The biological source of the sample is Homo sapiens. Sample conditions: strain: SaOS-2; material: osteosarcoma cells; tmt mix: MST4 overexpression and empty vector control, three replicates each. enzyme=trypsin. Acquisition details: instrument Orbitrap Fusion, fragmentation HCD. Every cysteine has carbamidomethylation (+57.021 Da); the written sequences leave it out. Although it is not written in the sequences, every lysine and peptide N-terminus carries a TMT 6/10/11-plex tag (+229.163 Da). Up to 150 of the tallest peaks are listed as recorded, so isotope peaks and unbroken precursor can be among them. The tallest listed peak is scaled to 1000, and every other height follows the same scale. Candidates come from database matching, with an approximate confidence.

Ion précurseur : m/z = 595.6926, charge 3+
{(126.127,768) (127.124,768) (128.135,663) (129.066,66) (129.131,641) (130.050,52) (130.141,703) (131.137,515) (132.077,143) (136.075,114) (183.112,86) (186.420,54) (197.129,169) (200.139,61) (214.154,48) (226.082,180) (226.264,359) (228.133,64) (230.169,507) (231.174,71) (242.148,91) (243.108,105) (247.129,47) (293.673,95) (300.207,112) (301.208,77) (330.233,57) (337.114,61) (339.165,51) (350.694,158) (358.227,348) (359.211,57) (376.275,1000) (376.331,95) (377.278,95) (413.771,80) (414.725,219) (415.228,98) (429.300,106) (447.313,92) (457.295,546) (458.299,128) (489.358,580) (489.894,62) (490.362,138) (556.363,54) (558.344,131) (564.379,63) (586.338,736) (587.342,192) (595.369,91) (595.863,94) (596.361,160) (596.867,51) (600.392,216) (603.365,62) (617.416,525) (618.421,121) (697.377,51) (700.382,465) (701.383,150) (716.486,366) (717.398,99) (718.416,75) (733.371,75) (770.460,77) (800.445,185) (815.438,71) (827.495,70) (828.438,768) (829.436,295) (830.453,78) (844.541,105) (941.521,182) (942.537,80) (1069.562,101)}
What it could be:
* QVENQLQVQLK: confident
Elemental formula: C73[13C]8H139N19[15N]2O23 | Mass error: -0.1 ppm | Matched intensity: 76% | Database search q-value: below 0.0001 | Protein: RING finger protein 214 (RNF214, Q8ND24) | Taxon: Homo sapiens | Neutral mass: 1784.056 Da
Fragment ions: 126.127 = tag reporter | 127.124 = tag reporter | 128.135 = tag reporter | 129.131 = tag reporter | 130.141 = tag reporter | 131.137 = tag reporter | 200.139 = int QV-CO | 214.154 = int QL-CO | 228.133 = int QV | 230.169 = tag ion | 231.174 = tag ion isotope | 242.148 = int QL | 243.108 = int NQ | 330.233 = a1 | 358.227 = b1 | 376.275 = y1 | 377.278 = y1 isotope | 429.300 = a2 | 457.295 = b2 | 458.299 = b2 isotope | 489.358 = y2 | 490.362 = y2 isotope | 558.344 = a3 | 586.338 = b3 | 587.342 = b3 isotope | 600.392 = y3-NH3 | 617.416 = y3 | 618.421 = y3 isotope | 700.382 = b4 | 701.383 = b4 isotope | 716.486 = y4 | 800.445 = a5 | 828.438 = b5 | 829.436 = b5 isotope | 844.541 = y5 | 941.521 = b6